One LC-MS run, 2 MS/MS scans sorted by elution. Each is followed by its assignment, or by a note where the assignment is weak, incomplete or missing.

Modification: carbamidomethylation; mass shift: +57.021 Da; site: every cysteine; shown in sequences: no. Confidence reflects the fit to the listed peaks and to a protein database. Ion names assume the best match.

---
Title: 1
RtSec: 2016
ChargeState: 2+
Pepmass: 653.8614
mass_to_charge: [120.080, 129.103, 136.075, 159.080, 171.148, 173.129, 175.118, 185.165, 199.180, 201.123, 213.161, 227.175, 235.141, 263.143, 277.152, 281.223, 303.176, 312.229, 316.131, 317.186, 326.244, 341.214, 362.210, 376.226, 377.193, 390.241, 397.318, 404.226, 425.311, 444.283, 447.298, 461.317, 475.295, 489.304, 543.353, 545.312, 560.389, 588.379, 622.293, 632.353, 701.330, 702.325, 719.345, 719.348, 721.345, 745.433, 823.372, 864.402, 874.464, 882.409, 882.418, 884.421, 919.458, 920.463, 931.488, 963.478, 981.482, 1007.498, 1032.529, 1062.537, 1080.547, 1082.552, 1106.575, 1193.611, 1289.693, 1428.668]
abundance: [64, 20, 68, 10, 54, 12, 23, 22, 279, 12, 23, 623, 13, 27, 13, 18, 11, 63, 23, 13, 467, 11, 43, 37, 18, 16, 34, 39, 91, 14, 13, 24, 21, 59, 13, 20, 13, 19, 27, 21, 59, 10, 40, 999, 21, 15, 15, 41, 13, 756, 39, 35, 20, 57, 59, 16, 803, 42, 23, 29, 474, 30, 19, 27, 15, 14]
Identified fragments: none
Assignment: unidentified

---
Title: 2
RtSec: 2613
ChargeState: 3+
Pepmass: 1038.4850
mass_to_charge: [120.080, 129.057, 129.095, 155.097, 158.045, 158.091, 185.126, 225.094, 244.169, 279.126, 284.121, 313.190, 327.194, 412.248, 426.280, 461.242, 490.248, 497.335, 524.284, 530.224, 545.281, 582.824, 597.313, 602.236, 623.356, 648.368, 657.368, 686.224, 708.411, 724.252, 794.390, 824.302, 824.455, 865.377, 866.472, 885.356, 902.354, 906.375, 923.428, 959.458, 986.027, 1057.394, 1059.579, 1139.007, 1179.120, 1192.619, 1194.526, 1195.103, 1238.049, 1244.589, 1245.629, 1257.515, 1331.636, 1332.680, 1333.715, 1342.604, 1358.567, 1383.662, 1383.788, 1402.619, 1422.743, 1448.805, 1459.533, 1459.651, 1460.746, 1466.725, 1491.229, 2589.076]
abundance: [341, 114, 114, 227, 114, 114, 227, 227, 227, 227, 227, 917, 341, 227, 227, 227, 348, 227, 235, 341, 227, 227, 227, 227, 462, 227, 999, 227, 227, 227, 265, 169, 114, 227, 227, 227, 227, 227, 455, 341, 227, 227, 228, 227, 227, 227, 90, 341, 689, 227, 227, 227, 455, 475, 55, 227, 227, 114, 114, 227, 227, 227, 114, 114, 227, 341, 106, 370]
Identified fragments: none
Assignment: none found

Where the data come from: The study's record names Homo sapiens and Trypanosoma cruzi cruzi. Cleavage enzyme: trypsin. Instrument used: TripleTOF 6600.